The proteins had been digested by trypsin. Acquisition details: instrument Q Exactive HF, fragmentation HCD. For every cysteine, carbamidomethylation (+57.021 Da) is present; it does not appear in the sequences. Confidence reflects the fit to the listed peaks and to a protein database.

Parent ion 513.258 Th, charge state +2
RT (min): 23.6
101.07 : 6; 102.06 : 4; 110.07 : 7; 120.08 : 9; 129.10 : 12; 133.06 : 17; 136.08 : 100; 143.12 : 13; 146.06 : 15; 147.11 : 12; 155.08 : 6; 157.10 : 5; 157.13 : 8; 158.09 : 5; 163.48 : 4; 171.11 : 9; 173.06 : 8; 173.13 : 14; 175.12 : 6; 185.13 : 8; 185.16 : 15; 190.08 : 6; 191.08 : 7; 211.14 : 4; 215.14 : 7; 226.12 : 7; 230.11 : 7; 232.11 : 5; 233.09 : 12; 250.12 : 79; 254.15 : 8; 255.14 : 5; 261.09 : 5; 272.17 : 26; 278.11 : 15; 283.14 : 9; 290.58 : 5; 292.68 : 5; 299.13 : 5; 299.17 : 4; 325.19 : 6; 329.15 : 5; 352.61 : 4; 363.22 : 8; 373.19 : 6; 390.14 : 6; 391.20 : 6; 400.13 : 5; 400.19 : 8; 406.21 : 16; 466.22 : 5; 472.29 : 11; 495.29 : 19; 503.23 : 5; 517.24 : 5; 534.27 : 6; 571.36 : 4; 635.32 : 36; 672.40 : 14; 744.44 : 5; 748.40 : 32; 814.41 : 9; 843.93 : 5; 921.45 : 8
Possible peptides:
- NYLTQCVK: 0.98
Mods: only the fixed ones | Monoisotopic mass: 1024.5012 Da | Explained intensity: 48% | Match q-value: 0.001 | Measured neutral mass: 1024.501 Da | Order taken from the database: N1-Y2, C6-V7
Annotated peaks:
m/z 136.08: imm. Y
m/z 250.12: a(2)
m/z 635.32: y(5)
m/z 748.40: y(6)
m/z 406.21: y(3)
m/z 278.11: b(2)
m/z 147.11: y(1)
m/z 129.10: y(1)-H2O
m/z 230.11: TQ internal
m/z 215.14: LT internal
m/z 534.27: y(4)
m/z 390.14: TQC internal
m/z 101.07: imm. Q
m/z 373.19: b(3)-H2O
m/z 391.20: b(3)
m/z 517.24: y(4)-NH3
m/z 261.09: b(2)-NH3